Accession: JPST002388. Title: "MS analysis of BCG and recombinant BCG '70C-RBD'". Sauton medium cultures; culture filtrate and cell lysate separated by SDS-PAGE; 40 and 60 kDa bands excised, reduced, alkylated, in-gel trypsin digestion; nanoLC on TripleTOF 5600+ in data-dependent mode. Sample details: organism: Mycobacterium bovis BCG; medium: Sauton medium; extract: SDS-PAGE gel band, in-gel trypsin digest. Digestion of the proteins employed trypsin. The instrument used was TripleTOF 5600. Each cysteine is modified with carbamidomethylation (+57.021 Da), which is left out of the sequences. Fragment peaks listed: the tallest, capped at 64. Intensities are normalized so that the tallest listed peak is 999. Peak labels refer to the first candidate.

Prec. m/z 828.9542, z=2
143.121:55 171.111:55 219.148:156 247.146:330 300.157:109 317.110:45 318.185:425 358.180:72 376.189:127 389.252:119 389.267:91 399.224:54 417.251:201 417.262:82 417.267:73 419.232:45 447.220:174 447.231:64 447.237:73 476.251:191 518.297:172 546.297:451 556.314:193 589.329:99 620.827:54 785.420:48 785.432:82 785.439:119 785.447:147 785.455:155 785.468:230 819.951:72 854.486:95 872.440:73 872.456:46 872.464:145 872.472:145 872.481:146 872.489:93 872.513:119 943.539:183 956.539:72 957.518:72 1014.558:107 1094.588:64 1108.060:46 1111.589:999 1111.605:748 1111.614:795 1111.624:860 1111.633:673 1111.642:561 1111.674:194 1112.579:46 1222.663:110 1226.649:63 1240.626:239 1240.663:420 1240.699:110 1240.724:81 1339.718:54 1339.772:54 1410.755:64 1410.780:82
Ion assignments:
ion	m/z
a2	219.148
b2	247.146
internal AVE	300.157
b3	318.185
internal VAVE	399.224
b4	417.251
y5	476.251
a5	518.297
b5	546.297
y12^2	556.314
y6	589.329
y13^2	620.827
b8	785.420
y8	785.455
precursor-H2O^2	819.951
y9-H2O	854.486
b9	872.456
y9	872.481
y10	943.539
y11	1014.558
y12-NH3	1094.588
y12	1111.614
y13-H2O	1222.663
y13	1240.663
y14	1339.718
y15	1410.755
Top hit: FVAVEPAASPVLSGGQK
How sure: near certain
Alternatives: none found
Modifications: none
Elemental formula: C75H121N19O23
Calculated monoisotopic mass: 1655.8883 Da
Bond coverage: 10 of 16
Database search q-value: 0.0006
Observed mass: 1655.894 Da